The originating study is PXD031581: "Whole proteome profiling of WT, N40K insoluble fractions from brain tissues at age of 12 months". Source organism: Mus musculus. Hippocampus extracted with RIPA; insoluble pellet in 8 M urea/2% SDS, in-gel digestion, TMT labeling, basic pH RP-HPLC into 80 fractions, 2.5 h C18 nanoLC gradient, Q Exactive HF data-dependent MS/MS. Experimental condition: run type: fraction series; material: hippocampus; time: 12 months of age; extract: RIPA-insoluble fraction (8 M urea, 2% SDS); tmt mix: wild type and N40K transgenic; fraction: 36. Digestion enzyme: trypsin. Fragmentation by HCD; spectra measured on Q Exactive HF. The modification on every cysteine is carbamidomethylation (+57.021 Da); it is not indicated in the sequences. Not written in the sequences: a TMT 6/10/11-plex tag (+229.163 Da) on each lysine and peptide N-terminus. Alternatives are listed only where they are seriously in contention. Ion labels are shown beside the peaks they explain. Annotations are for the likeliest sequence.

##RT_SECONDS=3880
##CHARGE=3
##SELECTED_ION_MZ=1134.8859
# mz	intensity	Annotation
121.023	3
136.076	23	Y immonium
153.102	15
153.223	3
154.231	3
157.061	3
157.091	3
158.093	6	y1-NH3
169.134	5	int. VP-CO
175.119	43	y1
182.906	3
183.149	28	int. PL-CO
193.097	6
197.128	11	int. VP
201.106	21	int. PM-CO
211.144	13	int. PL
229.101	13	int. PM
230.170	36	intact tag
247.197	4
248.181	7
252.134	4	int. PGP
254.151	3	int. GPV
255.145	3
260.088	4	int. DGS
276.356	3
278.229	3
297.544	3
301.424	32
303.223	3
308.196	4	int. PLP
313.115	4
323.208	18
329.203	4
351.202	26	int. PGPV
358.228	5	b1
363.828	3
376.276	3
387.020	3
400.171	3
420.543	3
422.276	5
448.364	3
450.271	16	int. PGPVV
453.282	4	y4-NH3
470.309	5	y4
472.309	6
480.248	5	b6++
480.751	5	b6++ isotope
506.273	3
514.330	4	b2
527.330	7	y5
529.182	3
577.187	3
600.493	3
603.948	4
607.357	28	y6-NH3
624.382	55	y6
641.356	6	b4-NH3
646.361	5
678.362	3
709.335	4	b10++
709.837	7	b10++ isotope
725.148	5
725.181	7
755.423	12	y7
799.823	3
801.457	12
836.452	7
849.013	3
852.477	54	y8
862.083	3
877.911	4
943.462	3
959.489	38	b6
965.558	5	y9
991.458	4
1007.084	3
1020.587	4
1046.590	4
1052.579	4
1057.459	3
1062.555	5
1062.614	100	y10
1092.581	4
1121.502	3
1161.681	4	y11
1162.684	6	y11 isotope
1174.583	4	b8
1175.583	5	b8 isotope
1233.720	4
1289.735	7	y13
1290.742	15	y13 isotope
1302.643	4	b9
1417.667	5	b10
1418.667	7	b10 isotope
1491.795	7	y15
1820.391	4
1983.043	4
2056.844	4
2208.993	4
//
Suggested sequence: QRGSWDSQQDGSGYESDGAVPLPMPGPVVR with an M+1 precursor (99%)
Explained intensity: 70% | Cleavages seen: 17 of 29 | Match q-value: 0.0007 | Precursor neutral mass: 3401.636 Da (M+1 peak)